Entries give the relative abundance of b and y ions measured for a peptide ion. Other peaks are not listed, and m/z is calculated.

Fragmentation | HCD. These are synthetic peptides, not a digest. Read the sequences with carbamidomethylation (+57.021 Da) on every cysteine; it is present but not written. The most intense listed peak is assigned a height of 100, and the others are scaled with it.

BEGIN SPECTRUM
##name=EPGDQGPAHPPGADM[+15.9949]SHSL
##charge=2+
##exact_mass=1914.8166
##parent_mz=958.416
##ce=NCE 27
110.071 <6> immonium H
356.193 <11> y(3)
399.151 <1> b(4)
443.225 <6> y(4)
527.210 <4> b(5)
584.231 <2> b(6)
590.260 <14> y(5)
666.804 <2> y(13)++
695.314 <6> y(14)++
705.287 <2> y(6)
752.321 <4> b(8)
759.344 <25> y(15)++
816.857 <4> y(16)++
833.346 <4> y(8)
845.368 <37> y(17)++
849.352 <17> b(17)++
889.380 <51> b(9)
892.868 <24> b(18)++
893.894 <36> y(18)++
930.399 <9> y(9)
986.433 <4> b(10)
1027.451 <100> y(10)
1164.510 <10> y(11)
1326.571 <6> b(14)
1332.600 <6> y(13)
1389.622 <9> y(14)
1517.680 <2> y(15)
END SPECTRUM

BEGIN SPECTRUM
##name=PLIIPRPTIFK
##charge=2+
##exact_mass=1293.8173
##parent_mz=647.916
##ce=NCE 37
147.113 <14> y(1)
211.144 <100> b(2)
294.181 <13> y(2)
324.228 <36> b(3)
407.265 <1> y(3)
429.763 <2> y(7)++
437.312 <3> b(4)
444.787 <1> b(8)++
486.305 <1> y(8)++
508.313 <1> y(4)
542.847 <1> y(9)++
599.390 <1> y(10)++
605.366 <8> y(5)
690.466 <2> b(6)
761.467 <2> y(6)
858.520 <74> y(7)
888.567 <5> b(8)
971.604 <34> y(8)
1001.651 <7> b(9)
1084.688 <54> y(9)
1148.719 <3> b(10)
1197.772 <19> y(10)
END SPECTRUM

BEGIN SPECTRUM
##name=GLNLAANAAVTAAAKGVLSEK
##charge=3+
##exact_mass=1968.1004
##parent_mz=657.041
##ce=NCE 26
147.113 <4> y(1)
171.113 <8> b(2)
285.156 <31> b(3)
363.187 <1> y(3)
398.240 <9> b(4)
469.277 <6> b(5)
537.811 <2> y(11)++
587.346 <2> y(12)++
622.864 <6> y(13)++
632.361 <2> y(6)
658.383 <12> y(14)++
715.404 <20> y(15)++
750.923 <68> y(16)++
786.441 <100> y(17)++
831.493 <2> y(8)
842.983 <21> y(18)++
900.005 <21> y(19)++
973.568 <2> y(10)
1074.615 <6> y(11)
1173.684 <4> y(12)
END SPECTRUM

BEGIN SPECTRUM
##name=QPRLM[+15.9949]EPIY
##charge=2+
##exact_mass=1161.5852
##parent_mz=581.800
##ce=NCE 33
182.081 <82> y(1)
295.165 <12> y(2)
386.195 <11> b(6)++
392.218 <21> y(3)
434.721 <10> b(7)++
491.263 <8> b(8)++
642.339 <10> b(5)
771.382 <100> b(6)
937.481 <6> y(7)
981.519 <25> b(8)
END SPECTRUM

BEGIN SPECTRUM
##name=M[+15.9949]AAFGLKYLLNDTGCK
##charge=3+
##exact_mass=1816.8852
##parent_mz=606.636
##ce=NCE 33
147.113 <37> y(1)
219.080 <100> b(2)
290.117 <53> b(3)
307.143 <21> y(2)
364.165 <34> y(3)
449.728 <5> b(8)++
465.213 <60> y(4)
542.261 <8> y(9)++
580.240 <32> y(5)
606.308 <90> y(10)++
691.361 <24> y(12)++
694.282 <95> y(6)
735.386 <9> b(7)
756.382 <16> b(14)++
764.895 <50> y(13)++
800.414 <53> y(14)++
807.367 <86> y(7)
835.932 <25> y(15)++
898.449 <9> b(8)
920.451 <49> y(8)
1011.533 <8> b(9)
1083.514 <59> y(9)
1211.609 <16> y(10)
END SPECTRUM

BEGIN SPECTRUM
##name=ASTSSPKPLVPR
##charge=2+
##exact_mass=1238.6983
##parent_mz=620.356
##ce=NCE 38
159.076 <10> b(2)
175.119 <7> y(1)
260.124 <2> b(3)
272.172 <23> y(2)
355.240 <4> y(6)++
371.240 <6> y(3)
403.766 <6> y(7)++
434.188 <1> b(5)
447.282 <8> y(8)++
484.324 <4> y(4)
490.798 <4> y(9)++
541.322 <8> y(10)++
581.377 <100> y(5)
584.838 <10> y(11)++
659.336 <1> b(7)
709.472 <10> y(6)
756.389 <1> b(8)
806.525 <79> y(7)
869.473 <1> b(9)
893.557 <19> y(8)
968.541 <1> b(10)
980.589 <17> y(9)
1065.594 <1> b(11)
1081.636 <5> y(10)
1168.668 <1> y(11)
END SPECTRUM

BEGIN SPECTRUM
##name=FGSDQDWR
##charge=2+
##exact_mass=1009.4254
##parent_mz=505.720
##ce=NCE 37
175.119 <19> y(1)
205.097 <21> b(2)
292.129 <2> b(3)
361.198 <100> y(2)
407.156 <1> b(4)
476.225 <8> y(3)
604.284 <24> y(4)
719.311 <10> y(5)
806.343 <18> y(6)
863.364 <39> y(7)
END SPECTRUM

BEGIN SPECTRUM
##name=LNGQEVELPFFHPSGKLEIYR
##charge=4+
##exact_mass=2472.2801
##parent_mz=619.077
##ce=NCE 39
175.119 <12> y(1)
228.134 <15> b(2)
285.156 <7> b(3)
338.182 <5> y(2)
400.556 <1> y(10)+++
411.248 <1> y(6)++
413.214 <2> b(4)
439.758 <1> y(7)++
451.266 <15> y(3)
483.274 <5> y(8)++
498.602 <1> y(12)+++
530.952 <8> y(13)+++
531.801 <20> y(9)++
542.257 <4> b(5)
568.647 <1> y(14)+++
580.309 <15> y(4)
600.330 <12> y(10)++
641.325 <1> b(6)
673.864 <6> y(11)++
693.393 <11> y(5)
730.385 <1> y(18)+++
747.399 <8> y(12)++
749.392 <1> y(19)+++
770.368 <2> b(7)
787.406 <2> y(20)+++
795.925 <32> y(13)++
821.488 <2> y(6)
852.467 <4> y(14)++
878.509 <7> y(7)
916.988 <2> y(15)++
965.541 <12> y(8)
1031.044 <1> y(17)++
1062.594 <100> y(9)
1199.653 <12> y(10)
1346.722 <4> y(11)
1493.790 <2> y(12)
1590.843 <3> y(13)
END SPECTRUM

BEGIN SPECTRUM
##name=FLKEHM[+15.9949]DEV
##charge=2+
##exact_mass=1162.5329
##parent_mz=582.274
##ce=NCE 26
118.086 <3> y(1)
247.129 <5> y(2)
261.160 <20> b(2)
328.182 <1> b(5)++
362.156 <2> y(3)
389.255 <3> b(3)
401.699 <4> b(6)++
452.197 <19> y(7)++
459.213 <24> b(7)++
508.740 <17> y(8)++
509.191 <5> y(4)
518.297 <6> b(4)
523.734 <100> b(8)++
646.250 <8> y(5)
655.356 <14> b(5)
775.293 <12> y(6)
802.392 <6> b(6)
903.388 <48> y(7)
917.419 <11> b(7)
1016.472 <6> y(8)
1046.461 <4> b(8)
END SPECTRUM